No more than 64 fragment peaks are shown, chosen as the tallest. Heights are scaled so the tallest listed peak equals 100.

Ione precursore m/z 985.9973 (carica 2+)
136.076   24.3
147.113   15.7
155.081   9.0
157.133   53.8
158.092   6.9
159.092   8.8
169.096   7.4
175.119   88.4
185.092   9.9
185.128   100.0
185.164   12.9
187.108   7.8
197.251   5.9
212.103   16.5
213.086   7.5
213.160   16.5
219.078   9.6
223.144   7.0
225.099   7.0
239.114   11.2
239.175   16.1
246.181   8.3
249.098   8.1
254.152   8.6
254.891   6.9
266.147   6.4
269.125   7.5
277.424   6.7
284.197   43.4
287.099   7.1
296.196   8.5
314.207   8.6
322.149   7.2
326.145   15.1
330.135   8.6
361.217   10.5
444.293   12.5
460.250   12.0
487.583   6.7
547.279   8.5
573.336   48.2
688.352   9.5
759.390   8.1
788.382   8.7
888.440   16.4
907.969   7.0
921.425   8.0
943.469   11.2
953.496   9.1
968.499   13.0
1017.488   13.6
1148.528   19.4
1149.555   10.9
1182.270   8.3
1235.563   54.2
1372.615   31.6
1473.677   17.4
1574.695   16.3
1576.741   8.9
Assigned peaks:
y1 +R: 175.119
y4 +LGD: 460.250
y5 +I: 573.336
y6 +D: 688.352
y7 +A: 759.390
y8 +E: 888.440
y9 +E: 1017.488
y10 +M: 1148.528
y11 +S: 1235.563
y12 +H: 1372.615
y13 +T: 1473.677
y14 +T: 1574.695
b2 +AI: 185.128
b3 +V: 284.197
y1-NH3: 158.092
y3-NH3: 330.135
a2: 157.133
int IV-CO: 185.164
int IV: 213.160
int SM: 219.078
int HS: 225.099
int TH: 239.114
int VLT-H2O: 296.196
int VLT: 314.207
int THS: 326.145
Match: AIVLTTHSMEEADILGDR
Match probability: 0.98
Elemental formula: C83H139N23O30S
Precursor error: +1.1 ppm
Share of listed intensity explained: 66%
Bond coverage: 14 of 17
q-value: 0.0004

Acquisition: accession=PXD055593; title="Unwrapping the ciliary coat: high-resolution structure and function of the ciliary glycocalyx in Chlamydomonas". Organism: Chlamydomonas reinhardtii. The study characterises the ciliary glycocalyx of Chlamydomonas reinhardtii, whose main component is the mucin-like glycoprotein FMG1B, using cryo-EM, cryo-ET and proteomics, and compares wild type with fmg1b and fmg1a-fmg1b mutants. The runs deposited here are in-source CID LC-MS/MS analyses of isolated cilia from the wild-type strain, used to identify N-glycosites of FMG1B. Conditions of this sample: strain: M32; genotype: wild type; material: isolated cilia. For digestion, trypsin was used. Instrument: Q Exactive HF, HCD.